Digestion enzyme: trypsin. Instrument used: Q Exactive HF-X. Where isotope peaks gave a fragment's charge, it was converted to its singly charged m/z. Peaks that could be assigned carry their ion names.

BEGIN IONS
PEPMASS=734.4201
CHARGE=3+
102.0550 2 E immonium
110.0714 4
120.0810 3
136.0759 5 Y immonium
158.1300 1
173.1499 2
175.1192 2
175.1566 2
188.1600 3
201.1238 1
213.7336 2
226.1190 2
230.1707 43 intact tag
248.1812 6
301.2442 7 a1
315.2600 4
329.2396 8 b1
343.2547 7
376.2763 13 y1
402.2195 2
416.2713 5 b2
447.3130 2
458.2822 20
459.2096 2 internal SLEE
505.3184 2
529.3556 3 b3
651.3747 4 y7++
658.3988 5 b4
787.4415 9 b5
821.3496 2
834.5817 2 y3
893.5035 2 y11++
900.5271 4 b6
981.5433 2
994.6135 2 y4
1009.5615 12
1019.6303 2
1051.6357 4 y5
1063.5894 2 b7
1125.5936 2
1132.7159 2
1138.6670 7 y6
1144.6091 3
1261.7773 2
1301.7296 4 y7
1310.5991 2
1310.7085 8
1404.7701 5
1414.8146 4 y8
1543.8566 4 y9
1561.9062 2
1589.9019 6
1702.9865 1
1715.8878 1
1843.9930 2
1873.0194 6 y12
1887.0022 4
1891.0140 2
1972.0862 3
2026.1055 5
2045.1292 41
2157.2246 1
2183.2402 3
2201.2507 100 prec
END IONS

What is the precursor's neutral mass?
M = (m/z − 1.00728) × 3 = 2200.238 Da.

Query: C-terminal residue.
Lysine (K).

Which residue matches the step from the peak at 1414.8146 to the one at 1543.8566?
Subtraction gives 129.0420, which matches the residue mass of glutamate (E) (129.0426).

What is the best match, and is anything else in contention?
#1 [TMT6plex]-VSLEEIYSGC[Carbamidomethyl]TK[TMT6plex]K[TMT6plex] [99%]